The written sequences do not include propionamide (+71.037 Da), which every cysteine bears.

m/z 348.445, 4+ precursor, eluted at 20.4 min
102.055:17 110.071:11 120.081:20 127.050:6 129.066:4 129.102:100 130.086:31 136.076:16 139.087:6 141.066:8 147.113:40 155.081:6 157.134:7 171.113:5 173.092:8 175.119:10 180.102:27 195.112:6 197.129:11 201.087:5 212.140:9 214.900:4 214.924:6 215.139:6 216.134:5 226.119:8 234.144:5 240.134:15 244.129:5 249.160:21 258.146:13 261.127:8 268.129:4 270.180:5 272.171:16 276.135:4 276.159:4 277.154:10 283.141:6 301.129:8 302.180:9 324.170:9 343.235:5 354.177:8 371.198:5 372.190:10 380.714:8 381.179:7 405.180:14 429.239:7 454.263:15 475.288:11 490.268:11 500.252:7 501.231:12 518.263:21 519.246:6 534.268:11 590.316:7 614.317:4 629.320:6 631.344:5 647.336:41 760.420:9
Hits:
#1 LM(+15.99)KEILGDKAEK (99%)
Modified residues: oxidation on M2
Theoretical neutral mass: 1389.7538 Da
Bond coverage: 9 of 11
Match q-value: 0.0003
Neutral mass: 1389.751 Da
Order not shown by the fragments: L1-M2, K9-A10
Ion assignments: 147.113 = y1 +K, 276.159 = y2 +E, 475.288 = y4 +KA, 590.316 = y5 +D, 647.336 = y6 +G, 324.170 = y6²⁺, 760.420 = y7 +L, 380.714 = y7²⁺, 261.127 = b2 +LM(+15.99), 195.112 = b3²⁺ +K, 518.263 = b4 +E, 631.344 = b5 +I, 129.102 = y1-H2O, 130.086 = y1-NH3, 258.146 = y2-H2O, 629.320 = y6-H2O, 197.129 = b2-CH4SO, 372.190 = b3-NH3, 454.263 = b4-CH4SO, 500.252 = b4-H2O, 501.231 = b4-NH3, 614.317 = b5-NH3, 490.268 = a4, 405.180 = int(M(+15.99)KE), 102.055 = immonium E

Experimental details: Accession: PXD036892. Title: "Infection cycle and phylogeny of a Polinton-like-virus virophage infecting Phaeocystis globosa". The sample: method: Q Exactive HF. Peptides were produced with trypsin as the protease. Precursors were fragmented using HCD.